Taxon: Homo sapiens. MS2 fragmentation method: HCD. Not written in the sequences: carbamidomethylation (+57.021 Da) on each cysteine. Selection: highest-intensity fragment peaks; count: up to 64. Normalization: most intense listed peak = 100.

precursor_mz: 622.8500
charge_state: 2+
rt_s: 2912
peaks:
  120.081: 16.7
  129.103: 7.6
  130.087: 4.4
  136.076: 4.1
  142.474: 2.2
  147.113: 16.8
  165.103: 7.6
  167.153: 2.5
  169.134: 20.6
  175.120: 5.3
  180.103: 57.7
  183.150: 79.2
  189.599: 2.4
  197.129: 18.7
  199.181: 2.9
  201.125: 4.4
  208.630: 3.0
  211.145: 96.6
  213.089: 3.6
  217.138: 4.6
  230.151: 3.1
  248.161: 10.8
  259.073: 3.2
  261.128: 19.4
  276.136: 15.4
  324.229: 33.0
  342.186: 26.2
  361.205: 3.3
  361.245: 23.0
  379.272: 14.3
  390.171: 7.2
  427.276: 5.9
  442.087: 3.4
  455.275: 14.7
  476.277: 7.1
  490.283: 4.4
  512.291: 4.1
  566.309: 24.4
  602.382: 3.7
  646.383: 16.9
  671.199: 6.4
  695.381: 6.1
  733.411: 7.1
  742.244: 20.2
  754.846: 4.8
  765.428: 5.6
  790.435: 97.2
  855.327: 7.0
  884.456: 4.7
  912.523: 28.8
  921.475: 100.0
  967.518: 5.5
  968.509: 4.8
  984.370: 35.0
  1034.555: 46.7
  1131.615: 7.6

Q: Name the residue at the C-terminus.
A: The residue is lysine (K).

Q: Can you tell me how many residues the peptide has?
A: Residues: 12.

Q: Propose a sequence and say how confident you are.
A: LPLMGSGIDLTK (99%)

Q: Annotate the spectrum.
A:
147.113  y1 +K
248.161  y2 +T
361.245  y3 +L
476.277  y4 +D
646.383  y6 +GI
733.411  y7 +S
790.435  y8 +G
921.475  y9 +M
1034.555  y10 +L
1131.615  y11 +P
566.309  y11^2+
211.145  b2 +LP
324.229  b3 +L
455.275  b4 +M
512.291  b5 +G
884.456  b9
129.103  y1-H2O
130.087  y1-NH3
230.151  y2-H2O
183.150  a2
427.276  a4
342.186  internal PLM

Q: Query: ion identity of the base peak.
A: You are looking at y9 at m/z 921.475, which corresponds to the last 9 residues (MGSGIDLTK), charge 1+.

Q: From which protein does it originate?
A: WASH complex subunit 3 (WASHC3, Q9Y3C0), residues 6 to 17.

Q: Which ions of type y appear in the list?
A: y1, y2, y3, y4, y6, y7, y8, y9, y10 and y11.